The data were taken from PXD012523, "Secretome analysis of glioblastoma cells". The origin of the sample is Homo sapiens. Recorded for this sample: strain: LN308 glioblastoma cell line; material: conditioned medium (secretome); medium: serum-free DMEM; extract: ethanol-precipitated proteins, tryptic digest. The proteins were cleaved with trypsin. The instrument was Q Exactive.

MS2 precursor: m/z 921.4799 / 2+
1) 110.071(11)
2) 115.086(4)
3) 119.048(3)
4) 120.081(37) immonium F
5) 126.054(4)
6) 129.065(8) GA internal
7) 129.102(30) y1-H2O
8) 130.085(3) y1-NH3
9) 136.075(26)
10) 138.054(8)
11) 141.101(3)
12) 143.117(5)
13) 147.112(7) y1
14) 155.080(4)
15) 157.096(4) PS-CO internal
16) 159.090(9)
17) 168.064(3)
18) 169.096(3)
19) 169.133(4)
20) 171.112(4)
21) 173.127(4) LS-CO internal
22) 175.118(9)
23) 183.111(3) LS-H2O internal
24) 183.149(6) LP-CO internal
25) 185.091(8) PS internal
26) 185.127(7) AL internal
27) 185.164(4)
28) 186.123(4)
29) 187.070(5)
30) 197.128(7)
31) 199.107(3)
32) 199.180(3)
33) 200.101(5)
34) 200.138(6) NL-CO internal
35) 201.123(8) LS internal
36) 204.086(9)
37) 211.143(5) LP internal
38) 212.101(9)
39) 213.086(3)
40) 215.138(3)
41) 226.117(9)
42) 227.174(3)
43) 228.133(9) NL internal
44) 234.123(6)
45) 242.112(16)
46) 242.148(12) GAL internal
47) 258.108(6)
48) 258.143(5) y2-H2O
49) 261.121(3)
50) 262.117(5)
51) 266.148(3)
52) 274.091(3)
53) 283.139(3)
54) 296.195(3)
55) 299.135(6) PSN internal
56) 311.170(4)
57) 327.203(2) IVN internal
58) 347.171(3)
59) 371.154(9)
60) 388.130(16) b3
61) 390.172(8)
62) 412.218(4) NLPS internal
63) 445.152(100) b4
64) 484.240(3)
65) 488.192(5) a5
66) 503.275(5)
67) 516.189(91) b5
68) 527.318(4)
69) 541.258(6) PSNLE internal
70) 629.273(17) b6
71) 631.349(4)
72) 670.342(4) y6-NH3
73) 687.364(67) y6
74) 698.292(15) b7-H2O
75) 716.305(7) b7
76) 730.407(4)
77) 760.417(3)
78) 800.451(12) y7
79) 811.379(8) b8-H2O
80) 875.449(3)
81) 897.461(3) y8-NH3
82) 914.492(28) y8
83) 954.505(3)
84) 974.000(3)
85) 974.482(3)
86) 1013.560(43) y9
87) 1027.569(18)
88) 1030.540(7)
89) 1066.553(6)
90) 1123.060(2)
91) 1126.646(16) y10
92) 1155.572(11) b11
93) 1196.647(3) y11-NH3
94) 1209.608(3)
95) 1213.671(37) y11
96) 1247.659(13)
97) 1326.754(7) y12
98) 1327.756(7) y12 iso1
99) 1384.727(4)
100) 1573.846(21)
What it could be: {"C[+39.9949]PFGALSIVNLPSNLEK": "70%"}
Observed mass: 1840.945 Da